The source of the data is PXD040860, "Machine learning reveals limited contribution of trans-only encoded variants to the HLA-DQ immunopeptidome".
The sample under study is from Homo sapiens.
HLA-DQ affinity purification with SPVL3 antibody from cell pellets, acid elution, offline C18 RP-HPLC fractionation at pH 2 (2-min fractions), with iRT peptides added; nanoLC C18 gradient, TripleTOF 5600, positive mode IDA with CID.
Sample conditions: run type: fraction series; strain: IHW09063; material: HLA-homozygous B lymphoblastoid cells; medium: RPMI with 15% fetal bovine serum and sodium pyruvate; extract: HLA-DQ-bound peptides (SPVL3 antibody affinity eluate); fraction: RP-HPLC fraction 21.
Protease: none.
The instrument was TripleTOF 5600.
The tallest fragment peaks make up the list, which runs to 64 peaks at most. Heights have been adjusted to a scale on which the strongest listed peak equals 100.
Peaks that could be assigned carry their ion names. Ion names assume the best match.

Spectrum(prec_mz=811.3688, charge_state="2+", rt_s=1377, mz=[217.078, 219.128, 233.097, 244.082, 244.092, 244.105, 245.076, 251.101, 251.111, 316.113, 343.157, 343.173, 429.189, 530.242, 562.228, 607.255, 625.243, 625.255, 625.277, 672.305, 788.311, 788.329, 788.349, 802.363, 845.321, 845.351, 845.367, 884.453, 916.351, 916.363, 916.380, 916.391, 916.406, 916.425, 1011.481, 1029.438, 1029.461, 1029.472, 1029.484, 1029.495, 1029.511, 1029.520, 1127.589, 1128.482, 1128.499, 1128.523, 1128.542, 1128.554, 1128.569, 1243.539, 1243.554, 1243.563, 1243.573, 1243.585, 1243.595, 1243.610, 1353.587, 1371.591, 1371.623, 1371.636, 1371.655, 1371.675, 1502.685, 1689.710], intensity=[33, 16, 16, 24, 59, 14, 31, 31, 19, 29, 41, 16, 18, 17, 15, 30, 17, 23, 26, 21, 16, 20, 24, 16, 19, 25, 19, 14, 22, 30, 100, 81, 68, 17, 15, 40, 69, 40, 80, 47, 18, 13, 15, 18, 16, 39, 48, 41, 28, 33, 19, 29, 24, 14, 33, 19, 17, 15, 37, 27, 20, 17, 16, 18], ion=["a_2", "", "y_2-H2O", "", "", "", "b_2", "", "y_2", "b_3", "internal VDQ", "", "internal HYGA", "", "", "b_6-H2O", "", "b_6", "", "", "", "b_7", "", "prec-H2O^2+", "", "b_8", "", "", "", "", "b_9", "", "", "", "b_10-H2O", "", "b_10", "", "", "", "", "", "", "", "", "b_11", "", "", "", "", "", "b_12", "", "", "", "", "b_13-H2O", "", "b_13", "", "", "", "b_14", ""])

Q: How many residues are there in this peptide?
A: Residues: 15.

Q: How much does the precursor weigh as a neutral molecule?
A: Take the m/z, subtract 1.00728, multiply what remains by 2, and you get 1620.723 Da.

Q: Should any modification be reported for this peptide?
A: No reportable modification.

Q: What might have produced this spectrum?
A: DEAATHYGAIVDQMT, near certain

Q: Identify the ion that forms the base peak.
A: The ion b_9 accounts for m/z 916.380: the first 9 residues (DEAATHYGA), charge 1+.

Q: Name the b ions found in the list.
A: b2, b3, b6, b7, b8, b9, b10, b11, b12, b13 and b14.

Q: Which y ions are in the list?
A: y2.

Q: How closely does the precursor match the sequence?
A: m/z (calc) = 811.3618; error = +8.7 ppm.